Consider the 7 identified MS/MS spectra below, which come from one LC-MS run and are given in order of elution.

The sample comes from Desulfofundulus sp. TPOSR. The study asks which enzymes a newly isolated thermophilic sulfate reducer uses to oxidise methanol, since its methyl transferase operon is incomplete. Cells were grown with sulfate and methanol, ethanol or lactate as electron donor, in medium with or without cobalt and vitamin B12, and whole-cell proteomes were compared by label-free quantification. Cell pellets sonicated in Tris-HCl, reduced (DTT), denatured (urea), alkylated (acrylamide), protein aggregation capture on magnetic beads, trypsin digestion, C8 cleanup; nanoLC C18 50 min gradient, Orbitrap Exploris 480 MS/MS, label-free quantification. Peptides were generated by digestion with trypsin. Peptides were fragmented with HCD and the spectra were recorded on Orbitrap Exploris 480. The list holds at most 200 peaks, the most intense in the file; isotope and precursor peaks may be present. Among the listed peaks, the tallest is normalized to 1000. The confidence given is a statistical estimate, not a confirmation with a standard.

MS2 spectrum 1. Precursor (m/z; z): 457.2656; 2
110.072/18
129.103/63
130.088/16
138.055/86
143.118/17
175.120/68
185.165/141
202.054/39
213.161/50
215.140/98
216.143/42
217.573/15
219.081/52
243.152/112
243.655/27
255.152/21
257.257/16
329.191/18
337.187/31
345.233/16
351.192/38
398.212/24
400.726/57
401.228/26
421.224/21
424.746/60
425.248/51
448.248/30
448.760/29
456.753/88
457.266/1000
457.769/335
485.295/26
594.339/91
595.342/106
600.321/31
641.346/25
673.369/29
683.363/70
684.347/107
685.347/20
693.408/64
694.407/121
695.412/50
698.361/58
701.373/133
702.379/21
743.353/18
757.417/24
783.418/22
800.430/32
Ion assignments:
175.12,y1
485.30,y4
243.15,y4^2
600.32,y5
701.37,y6
351.19,y6^2
800.43,y7
400.73,y7^2
213.16,b2
683.36,y6-H2O
684.35,y6-NH3
783.42,y7-NH3
185.17,a2
448.76,prec-NH3^2
457.27,prec^2
243.66,y4^2+i
401.23,y7^2+i
457.77,prec^2+i
685.35,y6-NH3+i
702.38,y6+i
Top candidate: IVTDGRPR
Confidence: 0.98
Modified residues: none
Error: +2.8 ppm
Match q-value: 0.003

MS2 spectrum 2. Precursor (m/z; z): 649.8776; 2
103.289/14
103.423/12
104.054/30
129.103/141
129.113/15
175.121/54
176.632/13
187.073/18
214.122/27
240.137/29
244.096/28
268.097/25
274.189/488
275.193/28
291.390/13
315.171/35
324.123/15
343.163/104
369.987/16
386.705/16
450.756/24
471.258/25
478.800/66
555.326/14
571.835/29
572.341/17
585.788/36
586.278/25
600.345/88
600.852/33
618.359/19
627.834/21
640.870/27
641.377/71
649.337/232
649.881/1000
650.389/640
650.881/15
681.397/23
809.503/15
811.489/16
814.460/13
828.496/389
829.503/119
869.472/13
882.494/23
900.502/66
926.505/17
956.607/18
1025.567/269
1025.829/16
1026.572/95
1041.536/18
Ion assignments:
175.12,y1
274.19,y2
618.36,y5
828.50,y7
956.61,y8
478.80,y8^2
571.84,y10^2
600.35,y11^2
214.12,b3
343.16,b4
471.26,b5
681.40,b7
809.50,b8
1025.57,b10
129.10,a2
315.17,a4
640.87,prec-H2O^2
649.88,prec^2
187.07,int(GE)
244.10,int(GGE)
129.11,Imm-R
275.19,y2+i
572.34,y10^2+i
600.85,y11^2+i
650.39,prec^2+i
829.50,y7+i
1026.57,b10+i
Top candidate: VGGEKPIKTDVR
Confidence: 0.99
Modified residues: none
Error: +4.0 ppm
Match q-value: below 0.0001

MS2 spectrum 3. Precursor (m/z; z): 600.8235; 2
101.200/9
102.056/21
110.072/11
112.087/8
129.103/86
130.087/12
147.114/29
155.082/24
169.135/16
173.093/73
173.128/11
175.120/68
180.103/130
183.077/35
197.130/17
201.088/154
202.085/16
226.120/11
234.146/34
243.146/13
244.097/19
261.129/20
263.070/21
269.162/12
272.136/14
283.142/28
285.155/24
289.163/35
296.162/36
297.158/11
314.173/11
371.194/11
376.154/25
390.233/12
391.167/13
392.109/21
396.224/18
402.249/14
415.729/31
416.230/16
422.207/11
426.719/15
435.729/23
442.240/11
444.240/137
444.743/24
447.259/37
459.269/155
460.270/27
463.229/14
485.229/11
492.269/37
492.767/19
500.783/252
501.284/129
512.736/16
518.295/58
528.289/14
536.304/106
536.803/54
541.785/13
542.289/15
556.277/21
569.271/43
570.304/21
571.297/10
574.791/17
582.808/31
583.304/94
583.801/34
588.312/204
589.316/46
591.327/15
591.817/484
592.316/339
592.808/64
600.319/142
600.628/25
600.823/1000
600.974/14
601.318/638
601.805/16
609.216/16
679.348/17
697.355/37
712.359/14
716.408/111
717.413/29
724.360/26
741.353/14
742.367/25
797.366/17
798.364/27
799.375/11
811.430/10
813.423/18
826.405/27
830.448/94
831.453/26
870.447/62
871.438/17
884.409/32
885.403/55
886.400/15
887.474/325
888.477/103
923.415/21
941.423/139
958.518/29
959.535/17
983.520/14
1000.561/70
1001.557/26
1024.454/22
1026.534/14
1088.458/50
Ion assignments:
175.12,y1
289.16,y2
402.25,y3
459.27,y4
588.31,y5
716.41,y6
830.45,y7
415.73,y7^2
887.47,y8
444.24,y8^2
1000.56,y9
500.78,y9^2
536.30,y10^2
201.09,b2
314.17,b3
371.19,b4
1026.53,b10
272.14,y2-NH3
442.24,y4-NH3
570.30,y5-H2O
813.42,y7-NH3
870.45,y8-NH3
435.73,y8-NH3^2
492.27,y9-NH3^2
183.08,b2-H2O
296.16,b3-H2O
724.36,b7-H2O
102.06,a1
173.09,a2
591.82,prec-H2O^2
600.82,prec^2
243.15,int(NK)
285.16,int(LGN)
112.09,Imm-R-NH3
416.23,y7^2+i
444.74,y8^2+i
460.27,y4+i
492.77,y9-NH3^2+i
501.28,y9^2+i
536.80,y10^2+i
589.32,y5+i
592.32,prec-H2O^2+i
717.41,y6+i
831.45,y7+i
888.48,y8+i
1001.56,y9+i
Top candidate: EALGNKEGINR
Confidence: 0.99
Modified residues: none
Error: +5.5 ppm
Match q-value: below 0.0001

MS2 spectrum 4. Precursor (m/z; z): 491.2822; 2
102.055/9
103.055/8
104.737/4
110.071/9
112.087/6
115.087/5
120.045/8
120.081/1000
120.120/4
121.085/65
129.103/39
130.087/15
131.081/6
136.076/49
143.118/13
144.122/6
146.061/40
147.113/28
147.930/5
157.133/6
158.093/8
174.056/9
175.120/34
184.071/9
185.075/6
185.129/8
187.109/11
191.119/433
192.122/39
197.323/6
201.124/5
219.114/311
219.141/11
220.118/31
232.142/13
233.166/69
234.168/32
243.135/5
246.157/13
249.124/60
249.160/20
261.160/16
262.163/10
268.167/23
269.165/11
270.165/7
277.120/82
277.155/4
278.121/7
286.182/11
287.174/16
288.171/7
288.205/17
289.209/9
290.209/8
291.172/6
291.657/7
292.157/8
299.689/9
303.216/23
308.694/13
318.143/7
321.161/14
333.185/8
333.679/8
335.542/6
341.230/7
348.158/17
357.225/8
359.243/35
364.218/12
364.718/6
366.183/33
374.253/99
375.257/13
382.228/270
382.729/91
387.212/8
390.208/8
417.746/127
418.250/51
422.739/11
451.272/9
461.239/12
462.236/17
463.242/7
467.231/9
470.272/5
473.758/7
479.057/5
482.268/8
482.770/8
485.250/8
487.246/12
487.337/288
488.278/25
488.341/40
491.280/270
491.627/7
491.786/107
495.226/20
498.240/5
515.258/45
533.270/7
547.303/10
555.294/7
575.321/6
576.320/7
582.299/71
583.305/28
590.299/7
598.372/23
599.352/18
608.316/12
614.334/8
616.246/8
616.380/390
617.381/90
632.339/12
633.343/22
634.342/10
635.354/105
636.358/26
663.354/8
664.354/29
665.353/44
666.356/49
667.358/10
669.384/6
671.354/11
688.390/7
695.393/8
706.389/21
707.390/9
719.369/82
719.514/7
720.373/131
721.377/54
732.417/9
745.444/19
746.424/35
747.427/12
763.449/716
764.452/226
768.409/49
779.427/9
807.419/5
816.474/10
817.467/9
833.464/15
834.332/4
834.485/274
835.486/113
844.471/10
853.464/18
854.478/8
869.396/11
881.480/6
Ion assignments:
147.11,y1
303.22,y2
374.25,y3
487.34,y4
616.38,y5
308.69,y5^2
763.45,y6
382.23,y6^2
834.49,y7
417.75,y7^2
219.11,b2
366.18,b3
495.23,b4
608.32,b5
129.10,y1-H2O
130.09,y1-NH3
357.23,y3-NH3
598.37,y5-H2O
599.35,y5-NH3
299.69,y5-H2O^2
745.44,y6-H2O
746.42,y6-NH3
816.47,y7-H2O
817.47,y7-NH3
590.30,b5-H2O
191.12,a2
467.23,a4
482.77,prec-NH3^2
491.28,prec^2
157.13,int(LA-CO)
185.13,int(LA)
243.14,int(EL)
249.12,int(FE-CO)
277.12,int(FE)
341.23,int(LAR)
348.16,int(AFE)
461.24,int(AFEL)
470.27,int(ELAR)
102.06,Imm-E
112.09,Imm-R-NH3
120.08,Imm-F
121.09,Imm-F+i
192.12,a2+i
220.12,b2+i
278.12,int(FE)+i
375.26,y3+i
382.73,y6^2+i
418.25,y7^2+i
488.34,y4+i
491.79,prec^2+i
617.38,y5+i
747.43,y6-NH3+i
764.45,y6+i
835.49,y7+i
Top candidate: FAFELARK
Confidence: 0.99
Modified residues: none
Error: +5.6 ppm
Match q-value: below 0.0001

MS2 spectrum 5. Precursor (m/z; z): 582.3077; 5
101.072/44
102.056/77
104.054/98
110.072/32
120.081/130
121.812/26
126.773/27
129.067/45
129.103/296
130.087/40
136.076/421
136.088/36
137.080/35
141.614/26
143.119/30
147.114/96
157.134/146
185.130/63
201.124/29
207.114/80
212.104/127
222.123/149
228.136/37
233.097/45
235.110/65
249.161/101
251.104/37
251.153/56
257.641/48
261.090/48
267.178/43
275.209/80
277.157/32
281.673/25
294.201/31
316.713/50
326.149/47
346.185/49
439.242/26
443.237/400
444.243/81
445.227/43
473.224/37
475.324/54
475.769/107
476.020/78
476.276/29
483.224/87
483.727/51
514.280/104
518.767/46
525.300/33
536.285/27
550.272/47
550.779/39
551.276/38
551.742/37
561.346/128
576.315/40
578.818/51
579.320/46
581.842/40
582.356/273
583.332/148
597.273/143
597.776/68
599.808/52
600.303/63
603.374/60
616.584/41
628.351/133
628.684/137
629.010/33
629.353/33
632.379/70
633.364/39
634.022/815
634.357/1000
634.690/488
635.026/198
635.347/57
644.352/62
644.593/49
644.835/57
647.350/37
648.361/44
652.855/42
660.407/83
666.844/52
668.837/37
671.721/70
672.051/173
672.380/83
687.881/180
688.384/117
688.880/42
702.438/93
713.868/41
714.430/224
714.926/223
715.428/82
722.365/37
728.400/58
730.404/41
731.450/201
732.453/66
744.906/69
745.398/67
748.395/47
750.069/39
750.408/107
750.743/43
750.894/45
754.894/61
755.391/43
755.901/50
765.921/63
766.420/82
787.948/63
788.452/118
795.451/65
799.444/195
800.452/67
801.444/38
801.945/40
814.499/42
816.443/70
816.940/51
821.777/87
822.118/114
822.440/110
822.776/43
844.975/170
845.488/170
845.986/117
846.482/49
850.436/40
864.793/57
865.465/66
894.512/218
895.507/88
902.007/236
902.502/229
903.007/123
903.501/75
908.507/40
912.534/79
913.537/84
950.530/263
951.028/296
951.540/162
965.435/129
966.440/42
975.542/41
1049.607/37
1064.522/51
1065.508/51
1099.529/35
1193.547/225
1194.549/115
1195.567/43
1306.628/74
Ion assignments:
346.19,y3
443.24,y4
222.12,y4^2
514.28,y5
257.64,y5^2
728.40,y7
799.44,y8
912.53,y9
1049.61,y10
525.30,y10^2
687.88,y13^2
744.91,y14^2
801.44,y15^2
648.36,y18^3
129.07,b2
965.44,b9
483.22,b9^2
1064.52,b10
1193.55,b11
597.27,b11^2
1306.63,b12
822.44,b23^3
894.51,y9-H2O
101.07,a2
576.32,int(PDLHI)
647.35,int(PDLHIA)
102.06,Imm-E
110.07,Imm-H
444.24,y4+i
483.73,b9^2+i
597.78,b11^2+i
688.38,y13^2+i
688.88,y13^2+2i
800.45,y8+i
801.95,y15^2+i
822.78,b23^3+i
913.54,y9+i
966.44,b9+i
1194.55,b11+i
Top candidate: AGDIIHDQDVEILNPDLHIATLAPNGR
Confidence: 0.99
Modified residues: none
Error: +4.6 ppm
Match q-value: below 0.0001

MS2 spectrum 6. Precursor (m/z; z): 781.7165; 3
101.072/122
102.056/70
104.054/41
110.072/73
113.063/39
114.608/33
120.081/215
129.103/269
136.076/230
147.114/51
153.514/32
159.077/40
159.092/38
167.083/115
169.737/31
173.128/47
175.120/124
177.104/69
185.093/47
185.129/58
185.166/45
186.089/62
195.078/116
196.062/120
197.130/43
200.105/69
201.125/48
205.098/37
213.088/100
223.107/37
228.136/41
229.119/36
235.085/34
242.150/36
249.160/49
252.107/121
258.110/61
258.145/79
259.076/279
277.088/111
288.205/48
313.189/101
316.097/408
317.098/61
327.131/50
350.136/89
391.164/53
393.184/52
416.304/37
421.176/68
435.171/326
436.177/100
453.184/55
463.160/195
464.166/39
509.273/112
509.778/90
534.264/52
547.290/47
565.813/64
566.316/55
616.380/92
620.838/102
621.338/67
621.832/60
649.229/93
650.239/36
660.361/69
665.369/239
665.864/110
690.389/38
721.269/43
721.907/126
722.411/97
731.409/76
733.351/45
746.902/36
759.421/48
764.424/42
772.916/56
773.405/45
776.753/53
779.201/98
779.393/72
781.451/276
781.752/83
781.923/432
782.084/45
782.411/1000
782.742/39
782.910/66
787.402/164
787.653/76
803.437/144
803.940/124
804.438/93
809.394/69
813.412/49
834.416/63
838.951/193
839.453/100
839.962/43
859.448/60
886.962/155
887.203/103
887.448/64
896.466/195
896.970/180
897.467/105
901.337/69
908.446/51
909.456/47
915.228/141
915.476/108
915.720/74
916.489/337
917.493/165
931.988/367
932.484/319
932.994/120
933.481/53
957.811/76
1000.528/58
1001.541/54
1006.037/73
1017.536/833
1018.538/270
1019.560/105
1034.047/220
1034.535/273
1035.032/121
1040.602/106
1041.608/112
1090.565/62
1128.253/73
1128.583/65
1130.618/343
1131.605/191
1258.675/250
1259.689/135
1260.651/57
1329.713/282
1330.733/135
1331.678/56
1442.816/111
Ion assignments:
175.12,y1
288.21,y2
416.30,y3
616.38,y5
731.41,y6
859.45,y7
916.49,y8
1017.54,y9
509.27,y9^2
1130.62,y10
565.81,y10^2
1258.68,y11
1329.71,y12
665.37,y12^2
1442.82,y13
721.91,y13^2
803.44,y14^2
838.95,y15^2
896.47,y16^2
931.99,y17^2
1034.05,y19^2
277.09,b2
901.34,b8
1000.53,y9-NH3
620.84,y11-H2O^2
887.45,y16-H2O^2
213.09,b2-CH4SO
259.08,b2-H2O
316.10,b3-H2O
463.16,b4-H2O
649.23,b6-H2O
102.06,a1
159.08,int(TG)
177.10,int(GF-CO)
185.13,int(LA)
186.09,int(GQ)
200.11,int(AQ)
205.10,int(GF)
242.15,int(QI)
258.11,int(ADA)
313.19,int(LAQ)
350.14,int(DAY)
391.16,int(GFAD)
421.18,int(ADAY)
101.07,Imm-Q
104.05,Imm-M
120.08,Imm-F
136.08,Imm-Y
317.10,b3-H2O+i
464.17,b4-H2O+i
509.78,y9^2+i
566.32,y10^2+i
621.34,y11-H2O^2+i
722.41,y13^2+i
803.94,y14^2+i
804.44,y14^2+2i
839.45,y15^2+i
839.96,y15^2+2i
896.97,y16^2+i
897.47,y16^2+2i
917.49,y8+i
932.48,y17^2+i
932.99,y17^2+2i
1018.54,y9+i
1259.69,y11+i
Top candidate: EM[+15.9949]GFADAYLAQITGQDEAKIR
Confidence: 0.99
Modified residues: oxidation on M2
Error: +2.7 ppm
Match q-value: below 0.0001

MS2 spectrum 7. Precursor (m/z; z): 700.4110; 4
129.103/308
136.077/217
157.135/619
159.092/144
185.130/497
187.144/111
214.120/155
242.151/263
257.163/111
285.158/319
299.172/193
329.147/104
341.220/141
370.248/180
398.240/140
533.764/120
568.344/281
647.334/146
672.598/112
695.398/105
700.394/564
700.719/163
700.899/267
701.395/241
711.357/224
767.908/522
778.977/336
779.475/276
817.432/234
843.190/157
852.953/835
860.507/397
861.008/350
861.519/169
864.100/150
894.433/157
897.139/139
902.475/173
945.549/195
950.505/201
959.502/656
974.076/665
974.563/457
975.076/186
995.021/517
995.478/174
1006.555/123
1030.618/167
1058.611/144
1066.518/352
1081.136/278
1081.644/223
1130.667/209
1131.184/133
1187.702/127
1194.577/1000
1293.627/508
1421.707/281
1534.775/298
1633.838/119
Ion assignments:
817.43,y7
945.55,y8
1058.61,y9
778.98,y14^2
860.51,y15^2
974.08,y18^2
1030.62,y19^2
1081.14,y20^2
1130.67,y21^2
214.12,b2
329.15,b3
257.16,y2-NH3
341.22,int(IGGI)
136.08,Imm-Y
779.48,y14^2+i
861.01,y15^2+i
1081.64,y20^2+i
Top candidate: VNDPIVTIGGIYGTIVKIKDDTLVVR
Confidence: 0.90
Modified residues: none
Error: +7.0 ppm
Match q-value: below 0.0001
Likely also present: LAGGVAVIQVGAATETEMKEK [z=3] - b2 185.13, b3 242.15, b4 299.17, b5 398.24, b7 568.34, y7 894.43, y8 995.48, y9 1066.52, y11 1194.58, y13 1421.71